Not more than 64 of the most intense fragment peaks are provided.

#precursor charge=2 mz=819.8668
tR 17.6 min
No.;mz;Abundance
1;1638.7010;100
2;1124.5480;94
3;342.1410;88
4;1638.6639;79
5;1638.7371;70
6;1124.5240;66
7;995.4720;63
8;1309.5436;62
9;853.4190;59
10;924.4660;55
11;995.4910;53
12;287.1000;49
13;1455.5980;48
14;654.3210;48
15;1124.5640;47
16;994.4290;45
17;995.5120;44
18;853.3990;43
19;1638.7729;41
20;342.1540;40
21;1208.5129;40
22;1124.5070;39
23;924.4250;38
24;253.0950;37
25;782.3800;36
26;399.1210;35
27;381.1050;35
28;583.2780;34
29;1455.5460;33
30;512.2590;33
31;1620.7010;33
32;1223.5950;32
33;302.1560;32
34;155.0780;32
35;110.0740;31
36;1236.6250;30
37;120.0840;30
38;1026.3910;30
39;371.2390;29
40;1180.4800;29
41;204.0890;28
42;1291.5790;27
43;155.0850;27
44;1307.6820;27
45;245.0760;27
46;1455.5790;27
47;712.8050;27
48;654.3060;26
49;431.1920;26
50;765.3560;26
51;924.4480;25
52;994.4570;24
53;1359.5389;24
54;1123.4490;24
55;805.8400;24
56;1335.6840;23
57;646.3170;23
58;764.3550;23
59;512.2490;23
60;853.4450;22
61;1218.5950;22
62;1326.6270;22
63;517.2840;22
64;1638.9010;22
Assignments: y3 +HDA 342.1410, y5 +GI 512.2490, y6 +A 583.2780, y7 +A 654.3210, y8 +Q 782.3800, y9 +A 853.4190, y10 +A 924.4480, y11 +A 995.4910, y12 +E 1124.5240, y13 +V 1223.5950, b3 +GND 287.1000, y8-H2O 764.3550, y8-NH3 765.3560, b4-NH3 399.1210, precursor 1638.7371, immonium H 110.0740
Rank 1: GNDEVEAAAQAAGIHDA
Assignment confidence: 0.99
Modifications: none | Molecular formula: C66H103N21O28 | Calculated mass: 1637.7281 Da | Mass error: -5.5 ppm | Cleavages seen: 11 of 16 | Protein match: ATP-binding cassette sub-family B member 6 (ABCB6, Q9NP58) | Position in protein: 692-708

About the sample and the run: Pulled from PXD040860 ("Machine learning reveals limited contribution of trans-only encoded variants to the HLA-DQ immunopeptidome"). Source species: Homo sapiens. Sample details: run type: fraction series; strain: IHW09090; material: HLA-homozygous B lymphoblastoid cells; medium: RPMI with 15% fetal bovine serum and sodium pyruvate; extract: HLA-DQ-bound peptides (SPVL3 antibody affinity eluate); fraction: RP-HPLC fraction 20. The spectra come from peptides that were not subjected to protease digestion. Instrument for these spectra: TripleTOF 5600.